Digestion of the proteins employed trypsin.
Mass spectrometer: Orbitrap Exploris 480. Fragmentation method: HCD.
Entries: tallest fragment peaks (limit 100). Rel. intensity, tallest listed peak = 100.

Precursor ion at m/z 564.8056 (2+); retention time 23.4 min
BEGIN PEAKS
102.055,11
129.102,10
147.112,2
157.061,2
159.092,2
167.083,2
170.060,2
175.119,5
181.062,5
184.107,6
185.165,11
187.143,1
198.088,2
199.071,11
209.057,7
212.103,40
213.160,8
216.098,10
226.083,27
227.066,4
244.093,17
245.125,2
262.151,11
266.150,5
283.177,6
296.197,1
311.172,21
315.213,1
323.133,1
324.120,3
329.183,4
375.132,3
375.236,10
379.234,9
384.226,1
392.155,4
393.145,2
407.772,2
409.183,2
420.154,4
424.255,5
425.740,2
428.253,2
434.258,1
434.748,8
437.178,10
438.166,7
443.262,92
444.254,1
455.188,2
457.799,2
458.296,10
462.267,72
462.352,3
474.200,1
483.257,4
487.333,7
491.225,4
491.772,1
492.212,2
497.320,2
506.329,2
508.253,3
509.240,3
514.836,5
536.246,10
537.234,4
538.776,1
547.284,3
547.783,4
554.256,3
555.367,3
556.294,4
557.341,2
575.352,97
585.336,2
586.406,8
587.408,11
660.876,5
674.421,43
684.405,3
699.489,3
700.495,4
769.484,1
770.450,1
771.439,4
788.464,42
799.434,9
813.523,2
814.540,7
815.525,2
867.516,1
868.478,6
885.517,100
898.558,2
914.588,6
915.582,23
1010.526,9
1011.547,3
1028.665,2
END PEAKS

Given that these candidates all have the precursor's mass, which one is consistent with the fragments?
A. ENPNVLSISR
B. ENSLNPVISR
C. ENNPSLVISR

ENPNVLSISR (A). b and y ions matched to peaks: 12 for A, 6 for B and 8 for C.

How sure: 99%
What each peak is:
102.055,a1
175.119,y1
184.107,int. NP-CO
212.103,int. NP
216.098,a2
226.083,b2-H2O
227.066,b2-NH3
244.093,b2
245.125,y2-NH3
262.151,y2
311.172,int. PNV
323.133,b3-H2O
324.120,b3-NH3
375.236,y3
424.255,int. PNVL
434.258,y8-H2O^2
434.748,y8-NH3^2
437.178,b4-H2O
438.166,b4-NH3
443.262,y8^2
444.254,y4-H2O
455.188,b4
462.267,y4
491.772,y9-NH3^2
536.246,b5-H2O
537.234,b5-NH3
554.256,b5
556.294,parent-NH3^2
557.341,y5-H2O
575.352,y5
674.421,y6
770.450,y7-H2O
771.439,y7-NH3
788.464,y7
885.517,y8
Likely also present: VLTNLVAIRK (2+), giving y1 147.112, b2 213.160, b4 428.253, y4 487.333, y5 586.406, y6 699.489